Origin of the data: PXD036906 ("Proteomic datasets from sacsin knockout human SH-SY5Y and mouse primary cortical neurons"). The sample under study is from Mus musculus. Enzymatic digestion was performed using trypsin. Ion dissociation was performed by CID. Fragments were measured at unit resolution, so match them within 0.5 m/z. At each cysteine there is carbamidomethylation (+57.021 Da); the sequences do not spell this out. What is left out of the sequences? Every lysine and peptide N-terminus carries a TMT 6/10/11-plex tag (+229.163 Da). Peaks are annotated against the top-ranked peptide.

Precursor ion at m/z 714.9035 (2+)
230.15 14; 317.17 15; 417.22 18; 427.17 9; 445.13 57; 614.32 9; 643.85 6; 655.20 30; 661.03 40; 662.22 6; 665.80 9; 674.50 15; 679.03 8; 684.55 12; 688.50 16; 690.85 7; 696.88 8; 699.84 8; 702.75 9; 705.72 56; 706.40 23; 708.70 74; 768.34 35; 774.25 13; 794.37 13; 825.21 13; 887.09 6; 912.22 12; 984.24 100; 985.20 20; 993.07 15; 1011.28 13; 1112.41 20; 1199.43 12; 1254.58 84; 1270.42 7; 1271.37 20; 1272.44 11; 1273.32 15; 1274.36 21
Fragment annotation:
- 661.03: y6
- 774.25: y7 +L
- 887.09: y8 +L
- 984.24: y9 +P
- 1112.41: y10 +Q
- 317.17: b1 +S
- 445.13: b2 +Q
- 655.20: b4 +PL
- 768.34: b5 +L
- 825.21: b6 +G
- 912.22: b7 +S
- 1011.28: b8 +V
- 1254.58: b10 +QD
- 427.17: b2-H2O
- 417.22: a2
- 705.72: p-H2O++
- 662.22: y6 M+1
- 985.20: y9 M+1
Likeliest peptide: SQPLLGSVQDR [almost certain, 99%]
Mods: only the fixed ones
Chemical formula: C58[13C]4H106N17[15N]O20
Monoisotopic mass: 1427.7935 Da
Mass error: -0.8 ppm
Intensity explained: 62%
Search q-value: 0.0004
Species: Mus musculus